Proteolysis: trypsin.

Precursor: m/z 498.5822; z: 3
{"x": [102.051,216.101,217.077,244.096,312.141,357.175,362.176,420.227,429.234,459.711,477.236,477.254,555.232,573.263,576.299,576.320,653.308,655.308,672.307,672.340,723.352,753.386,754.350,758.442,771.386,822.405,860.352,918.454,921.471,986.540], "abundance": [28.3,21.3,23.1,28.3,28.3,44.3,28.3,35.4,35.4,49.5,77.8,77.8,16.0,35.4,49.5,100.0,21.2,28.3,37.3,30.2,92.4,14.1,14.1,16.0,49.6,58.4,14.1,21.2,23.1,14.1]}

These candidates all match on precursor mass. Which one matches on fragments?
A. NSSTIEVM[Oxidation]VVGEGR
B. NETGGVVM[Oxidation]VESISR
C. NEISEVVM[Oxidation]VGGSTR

NEISEVVM[Oxidation]VGGSTR (C). Matched fragment ions of the b and y series: 0 for A, 1 for B and 13 for C.

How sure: 99%
Peak annotations:
420.227 → y4
477.236 → y5
576.320 → y6
723.352 → y7
362.176 → y7++
822.405 → y8
921.471 → y9
244.096 → b2
357.175 → b3
573.263 → b5
672.307 → b6
771.386 → b7
918.454 → b8
555.232 → b5-H2O
655.308 → b6-NH3
753.386 → b7-H2O
754.350 → b7-NH3
216.101 → a2
477.254 → parent-CH4SO+++
217.077 → int(SE)
429.234 → int(ISEV)